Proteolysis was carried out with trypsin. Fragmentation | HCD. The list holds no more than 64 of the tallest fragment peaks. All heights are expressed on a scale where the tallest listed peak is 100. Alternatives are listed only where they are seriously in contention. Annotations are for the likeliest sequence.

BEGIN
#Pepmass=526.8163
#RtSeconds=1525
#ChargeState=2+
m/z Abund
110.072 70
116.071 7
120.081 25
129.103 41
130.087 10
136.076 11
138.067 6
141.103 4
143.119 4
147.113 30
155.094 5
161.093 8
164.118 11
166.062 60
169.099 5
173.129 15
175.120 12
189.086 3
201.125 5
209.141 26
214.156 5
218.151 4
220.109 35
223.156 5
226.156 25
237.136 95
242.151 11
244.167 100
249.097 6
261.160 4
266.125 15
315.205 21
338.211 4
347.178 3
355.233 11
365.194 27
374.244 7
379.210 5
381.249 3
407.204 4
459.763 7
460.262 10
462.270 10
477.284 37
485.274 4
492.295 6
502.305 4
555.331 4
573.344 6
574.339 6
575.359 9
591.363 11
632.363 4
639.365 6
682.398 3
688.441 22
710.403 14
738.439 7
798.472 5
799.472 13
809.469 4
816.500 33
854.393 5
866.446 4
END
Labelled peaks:
147.113  y1 +K
244.167  y2 +P
315.205  y3 +A
462.270  y4 +F
575.359  y5 +L
688.441  y6 +L
816.500  y7 +Q
477.284  y8++ +H
237.136  b2 +VH
365.194  b3 +Q
591.363  b5 +LL
738.439  b6 +F
809.469  b7 +A
129.103  y1-H2O
130.087  y1-NH3
226.156  y2-H2O
799.472  y7-NH3
574.339  b5-NH3
209.141  a2
141.103  AP-CO internal
169.099  AP internal
214.156  QL-CO internal
242.151  QL internal
261.160  LF internal
266.125  HQ internal
355.233  QLL internal
374.244  LLF internal
379.210  HQL internal
492.295  HQLL internal
502.305  QLLF internal
110.072  H immonium
120.081  F immonium
Best hit: VHQLLFAPK - 99%
Mods: none
Chemical formula: C51H81N13O11
Monoisotopic mass: 1051.6179 Da
Precursor error: +0.2 ppm
Share of listed intensity explained: 71%
Order taken from the database: none